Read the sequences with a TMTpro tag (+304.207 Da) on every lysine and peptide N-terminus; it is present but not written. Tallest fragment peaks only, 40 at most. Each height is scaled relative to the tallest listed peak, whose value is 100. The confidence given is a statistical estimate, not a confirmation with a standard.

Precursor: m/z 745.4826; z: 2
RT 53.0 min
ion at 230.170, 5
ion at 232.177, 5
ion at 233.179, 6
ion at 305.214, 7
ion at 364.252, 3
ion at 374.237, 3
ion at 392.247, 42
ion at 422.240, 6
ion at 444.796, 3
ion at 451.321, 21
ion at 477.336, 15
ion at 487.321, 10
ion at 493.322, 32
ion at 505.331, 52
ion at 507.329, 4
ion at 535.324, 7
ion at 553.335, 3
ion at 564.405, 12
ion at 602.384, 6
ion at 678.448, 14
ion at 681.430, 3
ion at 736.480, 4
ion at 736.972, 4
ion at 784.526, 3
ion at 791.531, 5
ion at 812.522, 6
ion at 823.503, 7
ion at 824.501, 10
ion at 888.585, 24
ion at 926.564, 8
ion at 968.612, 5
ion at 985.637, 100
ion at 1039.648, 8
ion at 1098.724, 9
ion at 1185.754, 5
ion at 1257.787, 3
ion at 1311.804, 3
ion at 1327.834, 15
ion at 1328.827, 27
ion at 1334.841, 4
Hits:
1. SLPPLNLK (confidence 99%)
Modified residues: only the fixed ones
Chemical formula: C57[13C]14H122N12[15N]4O17
Monoisotopic mass: 1488.9525 Da
Precursor error: -1.2 ppm
Explained intensity: 80%
Cleavages seen: 7 of 7
Precursor neutral mass: 1488.951 Da
Peptide ends: one end was not made by the enzyme
What each peak is: 451.321 -> y(1); 564.405 -> y(2); 678.448 -> y(3); 791.531 -> y(4); 888.585 -> y(5); 444.796 -> y(5)++; 985.637 -> y(6); 493.322 -> y(6)++; 1098.724 -> y(7); 392.247 -> b(1); 505.331 -> b(2); 602.384 -> b(3); 812.522 -> b(5); 926.564 -> b(6); 1039.648 -> b(7); 968.612 -> y(6)-NH3; 487.321 -> b(2)-H2O; 681.430 -> b(4)-H2O; 364.252 -> a(1); 477.336 -> a(2); 784.526 -> a(5); 736.480 -> parent-H2O++; 736.972 -> parent-NH3++; 422.240 -> internal PPLN; 535.324 -> internal PPLNL; 305.214 -> intact tag

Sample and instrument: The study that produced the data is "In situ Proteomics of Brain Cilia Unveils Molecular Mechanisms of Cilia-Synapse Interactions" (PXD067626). Organism of origin: Mus musculus. Experimental condition: extract: streptavidin-enriched biotinylated proteins; fraction: fraction 2. The digesting enzyme was trypsin. Peptide fragmentation: HCD.